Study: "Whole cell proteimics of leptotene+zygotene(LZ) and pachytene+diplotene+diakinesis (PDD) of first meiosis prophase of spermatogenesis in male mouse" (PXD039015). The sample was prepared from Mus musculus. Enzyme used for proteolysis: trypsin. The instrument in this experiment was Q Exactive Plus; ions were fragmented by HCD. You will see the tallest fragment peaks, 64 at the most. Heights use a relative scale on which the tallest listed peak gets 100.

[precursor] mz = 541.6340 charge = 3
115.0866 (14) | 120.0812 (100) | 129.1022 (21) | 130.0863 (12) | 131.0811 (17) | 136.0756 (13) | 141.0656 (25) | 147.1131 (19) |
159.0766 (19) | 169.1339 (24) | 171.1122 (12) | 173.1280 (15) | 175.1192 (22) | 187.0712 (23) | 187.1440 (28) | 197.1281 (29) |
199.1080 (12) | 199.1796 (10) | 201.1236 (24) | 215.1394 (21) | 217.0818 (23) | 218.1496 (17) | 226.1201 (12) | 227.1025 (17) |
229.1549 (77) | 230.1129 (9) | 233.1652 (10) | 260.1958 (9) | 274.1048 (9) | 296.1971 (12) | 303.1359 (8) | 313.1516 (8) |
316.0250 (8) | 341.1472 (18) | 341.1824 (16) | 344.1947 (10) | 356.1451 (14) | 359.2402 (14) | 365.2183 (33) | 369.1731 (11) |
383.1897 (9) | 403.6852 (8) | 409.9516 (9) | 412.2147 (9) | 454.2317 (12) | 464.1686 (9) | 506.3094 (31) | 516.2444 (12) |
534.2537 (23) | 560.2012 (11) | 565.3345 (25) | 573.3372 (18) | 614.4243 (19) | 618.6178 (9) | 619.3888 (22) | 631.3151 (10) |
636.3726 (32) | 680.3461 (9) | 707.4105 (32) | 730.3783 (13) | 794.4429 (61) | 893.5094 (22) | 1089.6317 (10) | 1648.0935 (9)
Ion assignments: {"y1": 147.11, "y2": 218.15, "y3": 365.22, "y5": 565.33, "y6": 636.37, "y7": 707.41, "y8": 794.44, "y9": 893.51, "y11": 1089.63, "b2": 187.07, "b3": 274.10, "b5": 534.25, "b6": 631.32, "b7": 730.38, "y1-H2O": 129.10, "y1-NH3": 130.09, "y2-NH3": 201.12, "b4-H2O": 369.17, "b5-H2O": 516.24, "a2": 159.08, "int(PV-CO)": 169.13, "int(PV)": 197.13, "int(SAA)": 230.11, "int(PVV)": 296.20, "int(FPV)": 344.19, "immonium F": 120.08}
Match: ADSLFPVVSAASIFAK 99%
Molecular formula: C76H119N17O22
Calculated monoisotopic mass: 1621.8716 Da
Error: +5.3 ppm
Matched intensity: 50%
Backbone bonds with an ion: 12 of 15
Species: Mus musculus
Neutral mass: 1621.880 Da
Residues whose order the peaks leave open: A1-D2, L4-F5, S12-I13